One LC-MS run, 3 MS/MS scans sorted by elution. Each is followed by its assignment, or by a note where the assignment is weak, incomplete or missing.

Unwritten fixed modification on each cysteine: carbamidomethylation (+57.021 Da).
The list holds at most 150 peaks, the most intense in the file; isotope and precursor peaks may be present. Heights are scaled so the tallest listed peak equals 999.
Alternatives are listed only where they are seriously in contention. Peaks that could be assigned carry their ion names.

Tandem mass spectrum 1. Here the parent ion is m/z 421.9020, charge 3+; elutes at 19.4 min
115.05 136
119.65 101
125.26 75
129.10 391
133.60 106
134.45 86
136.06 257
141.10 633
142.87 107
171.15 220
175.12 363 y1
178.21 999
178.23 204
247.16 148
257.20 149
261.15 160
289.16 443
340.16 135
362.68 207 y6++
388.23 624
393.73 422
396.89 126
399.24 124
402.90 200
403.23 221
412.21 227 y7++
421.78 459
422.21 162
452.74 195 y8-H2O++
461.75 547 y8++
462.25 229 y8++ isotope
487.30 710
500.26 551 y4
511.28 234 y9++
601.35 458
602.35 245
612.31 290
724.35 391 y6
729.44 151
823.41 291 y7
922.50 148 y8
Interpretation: K(+114.04)VVVSHSTHR (confidence 99%)
Bond coverage: 6 of 9

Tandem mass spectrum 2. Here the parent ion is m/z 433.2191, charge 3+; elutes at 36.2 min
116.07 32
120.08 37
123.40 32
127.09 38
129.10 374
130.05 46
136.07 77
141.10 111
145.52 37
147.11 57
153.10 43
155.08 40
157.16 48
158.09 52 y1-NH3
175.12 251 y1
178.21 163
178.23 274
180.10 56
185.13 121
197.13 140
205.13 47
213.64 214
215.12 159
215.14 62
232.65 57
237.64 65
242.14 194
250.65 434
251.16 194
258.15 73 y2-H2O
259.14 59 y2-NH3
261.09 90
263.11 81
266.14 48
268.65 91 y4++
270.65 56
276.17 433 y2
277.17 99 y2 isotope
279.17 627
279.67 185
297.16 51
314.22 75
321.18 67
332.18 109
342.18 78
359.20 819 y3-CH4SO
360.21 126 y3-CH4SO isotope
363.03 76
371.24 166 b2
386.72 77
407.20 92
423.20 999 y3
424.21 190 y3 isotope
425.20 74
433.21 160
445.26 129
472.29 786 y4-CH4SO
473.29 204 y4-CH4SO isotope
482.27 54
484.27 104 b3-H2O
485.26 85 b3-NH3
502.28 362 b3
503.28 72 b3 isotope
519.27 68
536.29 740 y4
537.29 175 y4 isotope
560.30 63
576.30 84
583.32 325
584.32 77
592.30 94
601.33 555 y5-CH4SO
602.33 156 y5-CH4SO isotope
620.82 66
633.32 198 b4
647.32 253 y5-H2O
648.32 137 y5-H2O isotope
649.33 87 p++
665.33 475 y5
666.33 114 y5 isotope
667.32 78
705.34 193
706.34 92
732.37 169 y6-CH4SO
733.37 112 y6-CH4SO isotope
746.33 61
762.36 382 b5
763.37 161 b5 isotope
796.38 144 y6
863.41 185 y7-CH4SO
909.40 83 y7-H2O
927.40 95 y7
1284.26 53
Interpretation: KK(+114.04)MMEIM(+15.99)TR (confidence 80%); else K(+114.04)KMMEIM(+15.99)TR (confidence 20%)
Same sequence; the site is what is uncertain.

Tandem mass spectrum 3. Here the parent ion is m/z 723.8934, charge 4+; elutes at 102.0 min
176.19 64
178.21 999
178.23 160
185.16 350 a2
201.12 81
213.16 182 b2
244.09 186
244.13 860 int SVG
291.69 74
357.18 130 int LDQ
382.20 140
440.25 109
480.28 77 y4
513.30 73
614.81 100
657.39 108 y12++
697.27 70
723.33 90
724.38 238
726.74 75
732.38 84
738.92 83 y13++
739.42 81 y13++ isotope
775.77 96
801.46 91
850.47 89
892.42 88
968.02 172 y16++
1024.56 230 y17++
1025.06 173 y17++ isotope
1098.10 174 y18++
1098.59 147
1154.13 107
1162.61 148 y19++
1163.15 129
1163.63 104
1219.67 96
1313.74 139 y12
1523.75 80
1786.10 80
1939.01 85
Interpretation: VLDQIEFLDTK(+114.04)YSVGIHNLLAYVK (confidence 85%)
Bond coverage: 8 of 23

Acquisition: The sample is from Homo sapiens. Recorded for this sample: strain: HEK293T; material: cells; genotype: mysterin wild type overexpression; extract: K-ε-GG ubiquitin remnant peptide enrichment. Proteins were proteolysed with trypsin. Instrument: Orbitrap Fusion Lumos, HCD.